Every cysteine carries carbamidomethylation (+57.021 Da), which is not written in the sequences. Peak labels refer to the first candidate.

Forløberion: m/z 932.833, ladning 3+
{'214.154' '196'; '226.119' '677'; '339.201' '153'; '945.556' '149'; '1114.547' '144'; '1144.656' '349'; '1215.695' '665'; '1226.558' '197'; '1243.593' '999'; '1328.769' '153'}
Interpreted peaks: y8 at 945.56 | y10 +AQ at 1144.66 | y11 +A at 1215.70 | y12 +I at 1328.77 | b11 at 1114.55 | b12 +E at 1243.59 | b12-NH3 at 1226.56 | a2 at 214.15 | internal PQ at 226.12 | internal PQI at 339.20
Shortlist:
- QISAEREATGAEPQIAAQTEIVDKLK (prob. 0.60)

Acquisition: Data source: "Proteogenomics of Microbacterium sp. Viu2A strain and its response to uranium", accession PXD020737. Organism of origin: Microbacterium sp. Peptides were generated by digestion with trypsin. Acquisition instrument: Q Exactive HF.